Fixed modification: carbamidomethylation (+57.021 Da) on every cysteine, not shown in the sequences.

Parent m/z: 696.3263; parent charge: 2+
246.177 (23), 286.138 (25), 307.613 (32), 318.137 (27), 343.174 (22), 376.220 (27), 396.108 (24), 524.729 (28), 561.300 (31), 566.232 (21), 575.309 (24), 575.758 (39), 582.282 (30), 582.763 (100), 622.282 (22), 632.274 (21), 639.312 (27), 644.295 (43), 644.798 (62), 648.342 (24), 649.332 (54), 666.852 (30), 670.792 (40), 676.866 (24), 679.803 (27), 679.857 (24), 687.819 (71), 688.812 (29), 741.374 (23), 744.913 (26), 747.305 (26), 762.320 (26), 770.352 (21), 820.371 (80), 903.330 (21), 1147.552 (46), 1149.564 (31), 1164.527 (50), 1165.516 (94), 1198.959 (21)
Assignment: NLNT(-18.01)FGDSWEVK
Match confidence: 0.85
Explained intensity: 29%
Backbone bonds with an ion: 6 of 11
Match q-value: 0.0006
Residues whose order the peaks leave open: N3-F5, G6-D7, W9-E10, V11-K12
Peak labels: 582.76 [y10++]; 820.37 [y7]; 687.82 [prec-NH3++]; 1164.53 [y10]; 561.30 [y4]; 639.31 [y11++]; 648.34 [y5]; 246.18 [y2]

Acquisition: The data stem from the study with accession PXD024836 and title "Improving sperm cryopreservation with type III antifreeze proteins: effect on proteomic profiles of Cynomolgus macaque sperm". Experimental condition: organism: Macaca fascicularis; material: sperm. The proteins had been digested by trypsin. What were the spectra measured on? timsTOF Pro.